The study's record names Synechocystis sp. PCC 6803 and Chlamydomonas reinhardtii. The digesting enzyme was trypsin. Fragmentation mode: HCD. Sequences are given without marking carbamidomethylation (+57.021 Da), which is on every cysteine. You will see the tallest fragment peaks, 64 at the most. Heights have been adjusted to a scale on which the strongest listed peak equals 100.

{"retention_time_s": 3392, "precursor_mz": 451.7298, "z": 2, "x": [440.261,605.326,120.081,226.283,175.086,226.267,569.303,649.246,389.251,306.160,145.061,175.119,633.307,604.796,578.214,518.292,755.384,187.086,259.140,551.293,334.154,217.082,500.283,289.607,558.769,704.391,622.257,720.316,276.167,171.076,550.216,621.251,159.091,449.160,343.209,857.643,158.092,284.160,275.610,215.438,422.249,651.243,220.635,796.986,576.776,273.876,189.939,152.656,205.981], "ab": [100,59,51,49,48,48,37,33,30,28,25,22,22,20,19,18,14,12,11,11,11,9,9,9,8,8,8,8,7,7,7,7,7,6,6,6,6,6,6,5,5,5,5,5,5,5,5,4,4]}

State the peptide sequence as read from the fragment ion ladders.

The 2+ precursor ion, m/z 451.7298, has neutral mass 901.445 Da.

y ladder as read from the C-terminus, with water plus a proton (19.018) as the base:
y1 175.119: +156.101 = R
y3 343.209: +168.090 = a gap that may be A + P (this step gives no order)
y4 440.261: +97.052 = P
y5 569.303: +129.042 = E
y6 755.384: +186.081 = W
Spacing between the final y ion and MH+: 147.07 = F

From these steps alone: FWEP<168.090>R.

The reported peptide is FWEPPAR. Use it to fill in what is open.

168.090: PA, 168.090 by calculation
Its calculated mass is 901.445 Da, and the precursor gives 901.445.

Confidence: firm
What each peak is: immonium F = 120.081; y1-NH3 = 158.092; immonium W = 159.091; y1 = 175.119; y4(2+) = 220.635; a2 = 306.160; b2 = 334.154; y3 = 343.209; y4-H2O = 422.249; y4 = 440.261; y5-H2O = 551.293; y5 = 569.303; y6 = 755.384